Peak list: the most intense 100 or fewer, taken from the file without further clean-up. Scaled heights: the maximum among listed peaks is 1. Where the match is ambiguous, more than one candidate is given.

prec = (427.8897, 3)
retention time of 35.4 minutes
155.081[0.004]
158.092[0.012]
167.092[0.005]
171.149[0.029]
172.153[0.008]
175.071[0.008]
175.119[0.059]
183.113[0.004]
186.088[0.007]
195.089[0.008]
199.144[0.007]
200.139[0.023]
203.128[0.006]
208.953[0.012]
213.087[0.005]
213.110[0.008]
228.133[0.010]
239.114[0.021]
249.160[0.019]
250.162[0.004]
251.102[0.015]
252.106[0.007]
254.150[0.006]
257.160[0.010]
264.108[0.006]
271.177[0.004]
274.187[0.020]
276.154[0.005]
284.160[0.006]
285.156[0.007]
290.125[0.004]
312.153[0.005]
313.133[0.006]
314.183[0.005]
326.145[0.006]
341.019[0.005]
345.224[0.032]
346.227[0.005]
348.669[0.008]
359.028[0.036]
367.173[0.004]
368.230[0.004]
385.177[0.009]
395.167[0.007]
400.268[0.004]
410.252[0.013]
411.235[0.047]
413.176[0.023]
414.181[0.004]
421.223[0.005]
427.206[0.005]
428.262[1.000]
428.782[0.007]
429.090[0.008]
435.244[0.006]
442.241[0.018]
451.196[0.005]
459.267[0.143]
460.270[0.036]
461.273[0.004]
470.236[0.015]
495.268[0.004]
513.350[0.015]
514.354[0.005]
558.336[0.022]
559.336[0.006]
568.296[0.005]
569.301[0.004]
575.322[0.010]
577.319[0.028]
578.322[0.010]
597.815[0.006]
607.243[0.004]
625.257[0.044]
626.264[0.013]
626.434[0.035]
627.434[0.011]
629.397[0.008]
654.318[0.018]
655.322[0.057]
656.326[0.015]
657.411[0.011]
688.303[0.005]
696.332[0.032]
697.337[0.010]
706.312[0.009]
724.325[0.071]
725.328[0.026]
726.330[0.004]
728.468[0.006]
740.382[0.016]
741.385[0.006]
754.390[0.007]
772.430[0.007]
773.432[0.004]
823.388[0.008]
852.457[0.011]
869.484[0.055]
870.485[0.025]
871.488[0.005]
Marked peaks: y4 = 459.27, b7 = 724.33, y1 = 175.12, y8 = 869.48, b6 = 625.26, y4 13C = 460.27, y3 = 345.22, a7 = 696.33, VV-CO internal = 171.15, b7 13C = 725.33, y8 13C = 870.49, b4 = 413.18, y5 = 558.34, TH internal = 239.11, y2 = 274.19, y4-NH3 = 442.24, b6 13C = 626.26, y1-NH3 = 158.09, y8-NH3 = 852.46, a7 13C = 697.34, y2-NH3 = 257.16, b7-H2O = 706.31, VV-CO internal 13C = 172.15, b2 = 175.07, b8 = 823.39, b4-H2O = 395.17, VNA internal = 285.16, y7 = 772.43, VV internal = 199.14, NA internal = 186.09, STH internal = 326.15, y8++ = 435.24, y5 13C = 559.34, y11++ = 597.82, b6++ = 313.13, y8 13C2 = 871.49, PD internal = 213.09, PDV internal = 312.15, THPD internal = 451.20, y3 13C = 346.23, b4 13C = 414.18, y7 13C = 773.43, b6-H2O = 607.24, b7 13C2 = 726.33, y4 13C2 = 461.27
Potential peptides:
1) SSTHPDVVNAVR | 99%
Elemental formula: C53H88N18O19; Calculated mass: 1280.6473 Da; Bonds covered: 10 of 11; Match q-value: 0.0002; Organism: Aquifex aeolicus; Observed mass: 1280.647 Da; Cleavage: one end was not made by the enzyme

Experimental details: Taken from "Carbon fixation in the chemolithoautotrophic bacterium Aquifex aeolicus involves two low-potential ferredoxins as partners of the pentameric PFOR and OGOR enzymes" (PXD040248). Species sampled: Aquifex aeolicus. Protein digestion was performed with trypsin. Mass spectrometer Q Exactive, fragmentation HCD.